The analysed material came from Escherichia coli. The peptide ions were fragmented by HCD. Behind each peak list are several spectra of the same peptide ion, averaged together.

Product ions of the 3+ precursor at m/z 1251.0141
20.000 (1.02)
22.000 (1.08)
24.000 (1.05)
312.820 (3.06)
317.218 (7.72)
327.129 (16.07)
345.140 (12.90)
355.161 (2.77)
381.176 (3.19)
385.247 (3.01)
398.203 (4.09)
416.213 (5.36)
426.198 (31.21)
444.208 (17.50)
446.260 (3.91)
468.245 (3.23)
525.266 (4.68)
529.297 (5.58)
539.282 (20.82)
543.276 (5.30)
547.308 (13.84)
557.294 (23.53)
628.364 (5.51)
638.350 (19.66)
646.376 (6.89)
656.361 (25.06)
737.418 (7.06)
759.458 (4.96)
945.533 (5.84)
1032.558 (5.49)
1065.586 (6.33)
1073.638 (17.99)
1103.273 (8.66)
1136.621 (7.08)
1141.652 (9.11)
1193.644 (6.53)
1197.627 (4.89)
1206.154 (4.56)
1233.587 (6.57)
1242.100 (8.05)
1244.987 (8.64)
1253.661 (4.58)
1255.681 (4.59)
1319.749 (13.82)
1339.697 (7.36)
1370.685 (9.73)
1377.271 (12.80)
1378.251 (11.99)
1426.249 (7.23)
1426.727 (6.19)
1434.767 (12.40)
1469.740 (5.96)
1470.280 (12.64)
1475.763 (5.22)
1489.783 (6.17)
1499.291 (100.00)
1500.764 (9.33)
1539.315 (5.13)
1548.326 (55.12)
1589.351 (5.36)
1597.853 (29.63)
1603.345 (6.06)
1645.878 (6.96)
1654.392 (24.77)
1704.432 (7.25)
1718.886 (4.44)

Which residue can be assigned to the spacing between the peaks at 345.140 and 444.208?
The distance between the peaks is 99.068, which fits the residue mass of valine (V), 99.068.

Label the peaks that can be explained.
y3 +GLK = 317.218 | y4 +E = 446.260 | y5 +T = 547.308 | y6 +V = 646.376 | y7 +L = 759.458 | y8 +W = 945.533 | y9 +K = 1073.638 | y21²⁺ = 1141.652 | y22²⁺ +E = 1206.154 | y23²⁺ +V = 1255.681 | y24²⁺ +K = 1319.749 | y25²⁺ +D = 1377.271 | y26²⁺ +D = 1434.767 | y27²⁺ +A = 1470.280 | y29²⁺ +VG = 1548.326 | y30²⁺ +V = 1597.853 | y31²⁺ +L = 1654.392 | b4 = 345.140 | b5 +V = 444.208 | b6 +L = 557.294 | b7 +V = 656.361 | b15 = 1469.740 | b25²⁺ = 1253.661 | b27²⁺ +GD = 1339.697 | y5-H2O = 529.297 | y6-H2O = 628.364 | y22-NH3²⁺ = 1197.627 | y26-NH3²⁺ = 1426.249 | y28-H2O²⁺ = 1489.783 | y29-H2O²⁺ = 1539.315 | y30-NH3²⁺ = 1589.351 | y31-NH3²⁺ = 1645.878 | b4-H2O = 327.129 | b5-H2O = 426.198 | b6-H2O = 539.282 | b7-H2O = 638.350 | b8-H2O = 737.418 | a5 = 416.213 | precursor-H2O³⁺ = 1244.987 | int(ATVL) = 385.247 | y26-NH3²⁺+i = 1426.727

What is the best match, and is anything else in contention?
GDATVLVVGADDKVETRPIVASQAIGDKWLVTEGLK (0.99)

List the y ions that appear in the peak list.
y3, y4, y5, y6, y7, y8, y9, y21, y22, y23, y24, y25, y26, y27, y29, y30 and y31.

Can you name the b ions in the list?
b4, b5, b6, b7, b15, b25 and b27.

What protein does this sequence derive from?
Multidrug efflux pump subunit AcrA (acrA, P0AE06), residues 319 to 354.

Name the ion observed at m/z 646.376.
It is y6 at m/z 646.376: the last 6 residues (VTEGLK), charge 1+.